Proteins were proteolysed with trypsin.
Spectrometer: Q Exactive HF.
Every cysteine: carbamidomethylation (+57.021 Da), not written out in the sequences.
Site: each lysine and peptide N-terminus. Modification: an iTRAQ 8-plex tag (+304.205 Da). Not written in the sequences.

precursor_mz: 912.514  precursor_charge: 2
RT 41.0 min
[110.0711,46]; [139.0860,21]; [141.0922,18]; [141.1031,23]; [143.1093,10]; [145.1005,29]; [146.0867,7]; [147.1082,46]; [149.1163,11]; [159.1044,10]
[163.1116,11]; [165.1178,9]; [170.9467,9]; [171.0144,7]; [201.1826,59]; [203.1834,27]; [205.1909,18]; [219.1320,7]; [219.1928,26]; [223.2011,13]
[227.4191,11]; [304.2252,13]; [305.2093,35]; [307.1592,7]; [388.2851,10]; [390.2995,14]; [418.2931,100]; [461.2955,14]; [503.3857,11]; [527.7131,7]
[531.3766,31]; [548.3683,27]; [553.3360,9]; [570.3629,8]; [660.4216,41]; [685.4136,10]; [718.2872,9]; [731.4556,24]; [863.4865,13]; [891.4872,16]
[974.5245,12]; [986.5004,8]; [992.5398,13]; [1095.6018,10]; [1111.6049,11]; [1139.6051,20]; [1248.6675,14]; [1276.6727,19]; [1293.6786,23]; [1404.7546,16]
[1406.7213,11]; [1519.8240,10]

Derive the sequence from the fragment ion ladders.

A neutral mass of 1823.013 Da follows from the precursor at m/z 912.514 with charge 2+.

The b ladder begins at 1.007 (a proton) and is read from the N-terminus:
b1 418.2931: +417.2858 = L/I with the terminal +304.21
b2 531.3766: +113.0835 = L/I
b3 660.4216: +129.0450 = E
b4 731.4556: +71.0340 = A
b5 891.4872: +160.0316 = C(+57.02)
b6 992.5398: +101.0526 = T
b7 1139.6051: +147.0653 = F
b8 1276.6727: +137.0676 = H
MH+ - H2O - last b ion: 529.34 = a gap (could be K(+304.21) + P, in either order)

What the steps support is LLEACTFH<529.34>; they leave the rest open. I and L are not distinguished.

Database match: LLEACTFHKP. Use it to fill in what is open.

529.34: K[iTRAQ8plex]P, 529.353 by calculation
Calculated mass 1823.022 Da; observed 1823.013 Da.

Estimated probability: 99%
Assignments: [(548.37, "y2"), (1406.72, "y9"), (418.29, "b1"), (531.38, "b2"), (660.42, "b3"), (731.46, "b4"), (891.49, "b5"), (992.54, "b6"), (1139.61, "b7"), (1276.67, "b8"), (974.52, "b6-H2O"), (390.30, "a1"), (503.39, "a2"), (863.49, "a5"), (1111.60, "a7"), (1248.67, "a8"), (570.36, "internal HK"), (110.07, "imm. H"), (305.21, "intact tag")]